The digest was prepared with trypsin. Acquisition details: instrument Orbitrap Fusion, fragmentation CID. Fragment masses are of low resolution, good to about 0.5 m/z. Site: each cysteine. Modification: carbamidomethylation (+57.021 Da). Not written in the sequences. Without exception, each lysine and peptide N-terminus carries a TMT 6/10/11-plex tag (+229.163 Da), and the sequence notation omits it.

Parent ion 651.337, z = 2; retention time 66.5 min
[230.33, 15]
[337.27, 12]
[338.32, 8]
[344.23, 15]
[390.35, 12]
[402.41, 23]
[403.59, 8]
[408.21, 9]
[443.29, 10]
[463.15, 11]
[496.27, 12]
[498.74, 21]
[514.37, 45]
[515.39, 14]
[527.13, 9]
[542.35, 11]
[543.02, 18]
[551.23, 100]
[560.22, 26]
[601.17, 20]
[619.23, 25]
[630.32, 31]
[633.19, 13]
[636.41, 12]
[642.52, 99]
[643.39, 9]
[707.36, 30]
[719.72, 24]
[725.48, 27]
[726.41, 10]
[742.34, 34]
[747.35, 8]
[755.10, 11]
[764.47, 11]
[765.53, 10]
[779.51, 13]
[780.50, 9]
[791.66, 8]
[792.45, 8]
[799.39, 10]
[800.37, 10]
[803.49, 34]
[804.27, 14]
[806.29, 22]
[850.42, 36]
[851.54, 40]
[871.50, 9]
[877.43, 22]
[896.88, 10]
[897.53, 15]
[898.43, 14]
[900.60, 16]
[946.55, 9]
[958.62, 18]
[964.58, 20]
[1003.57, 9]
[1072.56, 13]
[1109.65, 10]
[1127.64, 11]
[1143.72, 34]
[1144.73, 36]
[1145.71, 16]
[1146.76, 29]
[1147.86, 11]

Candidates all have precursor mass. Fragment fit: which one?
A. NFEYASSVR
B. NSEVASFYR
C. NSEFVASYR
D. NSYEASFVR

Selected: C, NSEFVASYR. Looking at matched b and y ions, we get 3 for A, 9 for B, 12 for C and 4 for D.

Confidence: near certain, 99%
Assigned peaks: {"496.27": "y(4)", "742.34": "y(6)", "871.50": "y(7)", "344.23": "b(1)", "560.22": "b(3)", "707.36": "b(4)", "806.29": "b(5)", "877.43": "b(6)", "964.58": "b(7)", "1127.64": "b(8)", "946.55": "b(7)-18", "642.52": "prec-18(2+)"}